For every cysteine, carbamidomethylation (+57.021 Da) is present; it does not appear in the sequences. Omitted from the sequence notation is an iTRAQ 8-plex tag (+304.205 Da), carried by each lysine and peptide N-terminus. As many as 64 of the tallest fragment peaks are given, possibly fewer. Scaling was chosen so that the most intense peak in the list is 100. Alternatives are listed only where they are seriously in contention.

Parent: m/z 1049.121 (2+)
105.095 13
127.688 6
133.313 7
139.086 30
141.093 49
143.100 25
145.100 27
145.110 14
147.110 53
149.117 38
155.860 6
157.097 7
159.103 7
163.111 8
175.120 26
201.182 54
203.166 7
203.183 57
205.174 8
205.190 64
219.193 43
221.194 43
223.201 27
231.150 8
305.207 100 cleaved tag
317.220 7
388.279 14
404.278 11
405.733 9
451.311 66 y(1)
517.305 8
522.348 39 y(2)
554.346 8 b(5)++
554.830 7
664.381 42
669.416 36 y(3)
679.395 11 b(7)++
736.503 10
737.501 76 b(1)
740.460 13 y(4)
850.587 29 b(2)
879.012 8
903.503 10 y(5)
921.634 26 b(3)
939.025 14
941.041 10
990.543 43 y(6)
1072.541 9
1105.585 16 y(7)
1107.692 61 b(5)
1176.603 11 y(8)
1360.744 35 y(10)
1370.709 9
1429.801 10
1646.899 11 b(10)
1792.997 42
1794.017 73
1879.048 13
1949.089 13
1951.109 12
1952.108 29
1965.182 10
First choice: KLAADSYAFAK
Conf.: 0.99
Explained intensity: 37%
Protein: Peridinin-chlorophyll a-binding protein (PCP, A0A2U8YM09)
Neutral mass: 2096.227 Da
Order taken from the database: none

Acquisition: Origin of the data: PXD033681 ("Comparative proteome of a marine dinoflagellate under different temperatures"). Sample species: Prorocentrum donghaiense. Proteins were cut into peptides with trypsin. Spectra were acquired by HCD fragmentation; the instrument was Q Exactive.